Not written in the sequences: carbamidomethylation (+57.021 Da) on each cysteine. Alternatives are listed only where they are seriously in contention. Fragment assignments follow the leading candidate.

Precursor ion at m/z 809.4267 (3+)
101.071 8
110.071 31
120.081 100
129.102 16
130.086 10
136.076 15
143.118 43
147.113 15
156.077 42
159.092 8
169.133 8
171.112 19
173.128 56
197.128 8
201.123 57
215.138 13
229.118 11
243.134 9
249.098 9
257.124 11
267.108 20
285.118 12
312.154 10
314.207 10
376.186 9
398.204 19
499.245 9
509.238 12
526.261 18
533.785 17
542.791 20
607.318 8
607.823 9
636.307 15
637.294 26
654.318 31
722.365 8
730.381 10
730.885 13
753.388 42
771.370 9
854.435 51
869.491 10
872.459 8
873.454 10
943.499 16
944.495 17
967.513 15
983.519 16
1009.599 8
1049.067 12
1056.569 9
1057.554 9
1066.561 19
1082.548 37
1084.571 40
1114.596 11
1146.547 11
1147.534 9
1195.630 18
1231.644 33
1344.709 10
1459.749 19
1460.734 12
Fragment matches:
156.077 → y1 +H
285.118 → y2 +E
398.204 → y3 +I
526.261 → y4 +Q
654.318 → y5 +Q
753.388 → y6 +V
854.435 → y7 +T
967.513 → y8 +L
1082.548 → y9 +D
1195.630 → y10 +L
201.123 → b2 +SL
314.207 → b3 +I
869.491 → b8
983.519 → b9 +N
1084.571 → b10 +T
542.791 → b10²⁺
1231.644 → b11 +F
1459.749 → b13 +LD
730.381 → b13²⁺
267.108 → y2-H2O
509.238 → y4-NH3
636.307 → y5-H2O
637.294 → y5-NH3
1066.561 → b10-H2O
533.785 → b10-H2O²⁺
607.318 → b11-H2O²⁺
173.128 → a2
143.118 → int(IG-CO)
171.112 → int(IG)
197.128 → int(LT-H2O)
215.138 → int(LT)
229.118 → int(LD)
243.134 → int(IE)
257.124 → int(QQ)
376.186 → int(FLD)
101.071 → immonium Q
110.071 → immonium H
120.081 → immonium F
607.823 → b11-H2O²⁺ iso1
730.885 → b13²⁺ iso1
Call: SLIGVRNENTFLDLTVQQIEH
Confidence: 99%
Molecular formula: C106H172N30O35
Monoisotopic mass: 2425.2601 Da
Mass error: -0.8 ppm
Backbone bonds with an ion: 15 of 20
Protein: UTP--glucose-1-phosphate uridylyltransferase (UGP2, Q16851)
Residues: 128-148
Organism: Homo sapiens
Neutral mass: 2425.258 Da

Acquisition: The sample derives from Homo sapiens. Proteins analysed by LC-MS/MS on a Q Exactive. Sample details: method: Q Exactive, LC-MS/MS. Which fragmentation method? HCD.